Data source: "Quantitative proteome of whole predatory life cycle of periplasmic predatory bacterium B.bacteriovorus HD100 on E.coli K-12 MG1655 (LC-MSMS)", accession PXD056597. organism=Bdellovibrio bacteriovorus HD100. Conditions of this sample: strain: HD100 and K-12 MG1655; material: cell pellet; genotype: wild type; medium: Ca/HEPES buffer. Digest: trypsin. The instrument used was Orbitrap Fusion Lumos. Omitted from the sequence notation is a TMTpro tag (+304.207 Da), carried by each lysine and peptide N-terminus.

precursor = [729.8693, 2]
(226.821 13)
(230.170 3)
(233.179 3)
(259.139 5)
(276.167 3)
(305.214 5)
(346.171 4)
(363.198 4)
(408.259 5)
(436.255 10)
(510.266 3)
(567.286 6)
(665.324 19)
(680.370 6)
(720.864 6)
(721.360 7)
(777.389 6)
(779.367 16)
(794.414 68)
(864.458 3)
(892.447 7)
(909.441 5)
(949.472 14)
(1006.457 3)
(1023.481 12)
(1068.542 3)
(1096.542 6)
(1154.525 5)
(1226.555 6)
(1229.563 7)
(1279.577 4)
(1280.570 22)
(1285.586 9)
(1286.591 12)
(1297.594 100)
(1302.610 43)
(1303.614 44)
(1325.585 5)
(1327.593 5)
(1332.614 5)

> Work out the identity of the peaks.
276.167: y2 | 363.198: y3 | 510.266: y4 | 567.286: y5 | 680.370: y6 | 794.414: y7 | 909.441: y8 | 1023.481: y9 | 436.255: b1 | 665.324: b3 | 779.367: b4 | 892.447: b5 | 949.472: b6 | 1096.542: b7 | 259.139: y2-NH3 | 346.171: y3-NH3 | 777.389: y7-NH3 | 1006.457: y9-NH3 | 408.259: a1 | 864.458: a5 | 1068.542: a7 | 720.864: p-H2O²⁺ | 721.360: p-NH3²⁺ | 305.214: tag ion

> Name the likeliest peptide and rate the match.
* MNDNLGFSTR 99%

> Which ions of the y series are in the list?
y2, y3, y4, y5, y6, y7, y8 and y9.

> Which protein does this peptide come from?
Cystathionine gamma-lyase (metB, Q6MGX4), residues 4 to 13.